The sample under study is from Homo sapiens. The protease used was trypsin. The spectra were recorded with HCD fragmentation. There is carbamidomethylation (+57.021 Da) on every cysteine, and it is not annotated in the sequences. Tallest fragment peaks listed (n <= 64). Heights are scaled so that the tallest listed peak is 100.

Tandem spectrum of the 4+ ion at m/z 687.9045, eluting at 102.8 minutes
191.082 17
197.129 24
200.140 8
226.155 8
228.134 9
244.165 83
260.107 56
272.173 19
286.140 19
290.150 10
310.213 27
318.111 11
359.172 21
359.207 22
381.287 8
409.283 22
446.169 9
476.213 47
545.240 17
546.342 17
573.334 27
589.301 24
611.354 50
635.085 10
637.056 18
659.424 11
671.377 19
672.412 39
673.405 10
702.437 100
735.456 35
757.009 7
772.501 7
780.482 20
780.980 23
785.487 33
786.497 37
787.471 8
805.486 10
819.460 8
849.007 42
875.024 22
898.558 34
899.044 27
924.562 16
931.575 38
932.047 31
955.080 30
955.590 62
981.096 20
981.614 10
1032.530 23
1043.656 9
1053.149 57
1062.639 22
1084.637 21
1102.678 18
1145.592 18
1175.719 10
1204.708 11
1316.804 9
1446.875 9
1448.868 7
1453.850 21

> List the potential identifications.
GEMQVVPVLVHLLSAISSVRLYIPK
Confidence: almost certain, 99%

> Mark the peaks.
226.155: y2-H2O
244.165: y2
310.213: int(PVL)
318.111: b3
359.172: int(MQV)
409.283: int(VPVL)
446.169: b4
545.240: b5
546.342: int(RLYI)
637.056: y17^3+
659.424: int(PVLVHL)
702.437: y19^3+
735.456: y20^3+
780.482: y14^2+
780.980: y14^2+ iso1
849.007: y15^2+
898.558: y16^2+
955.080: y17^2+
1053.149: y19^2+
1062.639: y9
1102.678: y20^2+
1175.719: y10
1446.875: y13

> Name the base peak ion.
That's y19^3+ at m/z 702.437, in other words the last 19 residues (PVLVHLLSAISSVRLYIPK), charge 3+.